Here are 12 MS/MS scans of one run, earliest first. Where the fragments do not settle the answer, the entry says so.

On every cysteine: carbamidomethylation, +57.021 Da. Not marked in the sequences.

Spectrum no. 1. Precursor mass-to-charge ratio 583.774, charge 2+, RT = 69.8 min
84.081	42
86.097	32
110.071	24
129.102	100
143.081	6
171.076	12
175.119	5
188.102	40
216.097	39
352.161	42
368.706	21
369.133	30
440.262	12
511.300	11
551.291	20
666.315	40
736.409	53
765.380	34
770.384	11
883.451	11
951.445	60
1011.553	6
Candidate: NTGEVDTFGAR (98%)
Peak labels: 175.119 = y1+, 188.102 = a2+, 216.097 = b2+, 551.291 = y5+, 666.315 = y6+, 765.380 = y7+, 951.445 = y9+

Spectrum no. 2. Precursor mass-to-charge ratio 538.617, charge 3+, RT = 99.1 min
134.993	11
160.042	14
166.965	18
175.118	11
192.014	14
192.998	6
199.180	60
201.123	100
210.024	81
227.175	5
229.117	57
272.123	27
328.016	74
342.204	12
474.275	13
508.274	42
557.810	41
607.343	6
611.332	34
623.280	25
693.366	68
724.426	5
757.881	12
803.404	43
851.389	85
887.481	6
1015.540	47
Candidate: VEDIRHQLDGLYR (50%); else VELPHDAAFFIAQR (5%)
Peak labels for the leading candidate: 175.118 = y1+, 201.123 = a2+, 229.117 = b2+, 693.366 = y11++, 757.881 = y12++

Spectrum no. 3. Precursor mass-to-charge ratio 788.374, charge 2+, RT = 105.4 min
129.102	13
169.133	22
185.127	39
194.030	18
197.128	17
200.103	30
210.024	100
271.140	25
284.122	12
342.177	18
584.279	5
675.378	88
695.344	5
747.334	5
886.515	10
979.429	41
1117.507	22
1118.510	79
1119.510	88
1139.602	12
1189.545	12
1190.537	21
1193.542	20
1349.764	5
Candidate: unassigned

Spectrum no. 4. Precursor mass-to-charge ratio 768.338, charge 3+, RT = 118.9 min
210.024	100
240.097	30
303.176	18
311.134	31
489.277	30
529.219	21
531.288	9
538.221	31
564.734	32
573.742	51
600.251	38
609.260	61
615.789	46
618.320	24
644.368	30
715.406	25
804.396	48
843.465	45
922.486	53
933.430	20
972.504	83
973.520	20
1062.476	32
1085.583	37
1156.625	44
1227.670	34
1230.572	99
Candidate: none found
Part of the spectrum fits: EEHADEVHQAAIEQALVEQR, charge 3, m/z 768.04; its peaks: 303.176 = y2+, 531.288 = y4+, 644.368 = y5+, 715.406 = y6+, 843.465 = y7+, 1156.625 = y10+, 1227.670 = y11+

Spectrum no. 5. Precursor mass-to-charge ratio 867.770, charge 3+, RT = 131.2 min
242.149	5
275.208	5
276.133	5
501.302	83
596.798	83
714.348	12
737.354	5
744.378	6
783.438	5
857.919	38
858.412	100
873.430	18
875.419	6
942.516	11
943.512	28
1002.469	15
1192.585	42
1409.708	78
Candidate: no confident match

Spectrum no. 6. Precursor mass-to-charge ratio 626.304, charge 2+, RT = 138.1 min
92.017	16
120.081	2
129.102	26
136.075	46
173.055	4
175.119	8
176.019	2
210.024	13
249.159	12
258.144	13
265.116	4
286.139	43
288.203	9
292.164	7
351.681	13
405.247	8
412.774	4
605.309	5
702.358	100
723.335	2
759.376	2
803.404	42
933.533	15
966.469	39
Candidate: DGLYTPGMELR (95%)
Peak labels: 136.075 = Imm-Y, 173.055 = b2+, 175.119 = y1+, 258.144 = a3+, 265.116 = int(YT), 286.139 = b3+, 288.203 = y2+, 351.681 = y6++, 605.309 = y5+, 702.358 = y6+, 803.404 = y7+, 966.469 = y8+

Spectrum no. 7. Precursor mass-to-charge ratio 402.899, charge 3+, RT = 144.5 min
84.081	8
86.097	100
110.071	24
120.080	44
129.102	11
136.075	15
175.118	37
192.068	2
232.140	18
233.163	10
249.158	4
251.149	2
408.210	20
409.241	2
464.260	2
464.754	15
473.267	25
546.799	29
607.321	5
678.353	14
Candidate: no peptide assigned

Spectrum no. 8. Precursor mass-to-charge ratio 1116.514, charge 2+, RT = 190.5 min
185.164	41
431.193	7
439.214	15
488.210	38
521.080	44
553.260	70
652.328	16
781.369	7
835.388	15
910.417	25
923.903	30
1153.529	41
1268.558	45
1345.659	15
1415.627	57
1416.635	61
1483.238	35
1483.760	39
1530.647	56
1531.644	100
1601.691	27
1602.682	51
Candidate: unidentified

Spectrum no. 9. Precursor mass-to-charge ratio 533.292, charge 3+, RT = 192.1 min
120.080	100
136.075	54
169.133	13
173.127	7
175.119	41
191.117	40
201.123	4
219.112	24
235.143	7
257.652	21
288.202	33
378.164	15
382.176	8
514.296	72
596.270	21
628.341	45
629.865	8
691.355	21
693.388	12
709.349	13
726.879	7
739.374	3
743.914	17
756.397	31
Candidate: not identified

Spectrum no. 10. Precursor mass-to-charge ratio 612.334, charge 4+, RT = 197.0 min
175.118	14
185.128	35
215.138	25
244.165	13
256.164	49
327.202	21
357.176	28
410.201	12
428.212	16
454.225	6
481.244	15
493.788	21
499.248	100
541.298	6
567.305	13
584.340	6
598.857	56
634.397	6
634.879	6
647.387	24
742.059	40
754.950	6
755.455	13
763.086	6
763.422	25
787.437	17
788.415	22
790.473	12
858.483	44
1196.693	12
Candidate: none found

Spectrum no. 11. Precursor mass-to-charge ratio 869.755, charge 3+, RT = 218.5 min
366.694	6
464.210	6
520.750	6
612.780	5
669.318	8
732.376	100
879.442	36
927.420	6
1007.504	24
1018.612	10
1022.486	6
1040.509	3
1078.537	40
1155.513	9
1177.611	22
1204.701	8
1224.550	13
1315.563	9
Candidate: no confident match

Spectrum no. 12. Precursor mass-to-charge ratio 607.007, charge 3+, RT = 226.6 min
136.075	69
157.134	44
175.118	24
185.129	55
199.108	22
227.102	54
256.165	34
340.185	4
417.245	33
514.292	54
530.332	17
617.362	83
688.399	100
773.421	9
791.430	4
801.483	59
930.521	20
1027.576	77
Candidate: no peptide assigned

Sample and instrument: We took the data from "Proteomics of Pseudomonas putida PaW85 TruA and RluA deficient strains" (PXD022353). Sample source (organism): Pseudomonas putida KT2440. Conditions of this sample: strain: PaW85 (KT2440 isogenic); material: whole cells; genotype: rluA deletion; medium: M9 glucose + casamino acids; time: mid-log phase. Enzyme: trypsin. Run on LTQ Orbitrap XL.